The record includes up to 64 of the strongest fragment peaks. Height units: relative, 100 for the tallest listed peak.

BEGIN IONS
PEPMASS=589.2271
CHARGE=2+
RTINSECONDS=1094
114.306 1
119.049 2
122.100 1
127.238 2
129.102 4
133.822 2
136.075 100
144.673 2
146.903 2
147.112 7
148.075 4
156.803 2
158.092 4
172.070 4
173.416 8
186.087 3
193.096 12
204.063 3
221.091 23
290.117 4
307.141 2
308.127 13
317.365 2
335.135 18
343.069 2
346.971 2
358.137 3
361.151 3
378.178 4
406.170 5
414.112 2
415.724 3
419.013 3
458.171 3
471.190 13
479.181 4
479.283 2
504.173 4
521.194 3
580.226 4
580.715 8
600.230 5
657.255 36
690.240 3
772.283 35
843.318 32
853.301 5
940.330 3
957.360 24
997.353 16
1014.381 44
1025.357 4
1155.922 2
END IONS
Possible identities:
- YGNADGEYC(cm)K (almost certain, 99%)
Modified residues: carboxymethylation on C9; Formula: C49H68N12O20S; Precursor error: +0.2 ppm; Intensity explained: 88%; Bond coverage: 9 of 9; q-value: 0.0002; Source protein: 72 kDa type IV collagenase (MMP2, P08253)
Peak identities: 129.102 y1-H2O, 136.075 imm Y, 147.112 y1, 158.092 internal-NA-CO, 172.070 internal-GN, 186.087 internal-NA, 193.096 a2, 221.091 b2, 290.117 y2-H2O, 307.141 a3, 308.127 y2, 335.135 b3, 358.137 internal-GNAD, 378.178 a4, 406.170 b4, 471.190 y3, 479.181 y8 2+, 504.173 b5-NH3, 521.194 b5, 580.226 precursor-H2O 2+, 580.715 precursor-NH3 2+, 600.230 y4, 657.255 y5, 690.240 b7-NH3, 772.283 y6, 843.318 y7, 853.301 b8-NH3, 940.330 y8-NH3, 957.360 y8, 997.353 y9-NH3, 1014.381 y9

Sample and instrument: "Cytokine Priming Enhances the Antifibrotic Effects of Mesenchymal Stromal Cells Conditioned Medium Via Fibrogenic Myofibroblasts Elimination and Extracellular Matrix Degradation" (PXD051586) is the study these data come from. Sample source (organism): Homo sapiens. The sample: strain: adipose-derived mesenchymal stromal cells; material: conditioned medium; treatment: none (resting); extract: proteins retained on 3 kDa filter. Enzyme used for proteolysis: trypsin. Acquisition instrument: Orbitrap Fusion.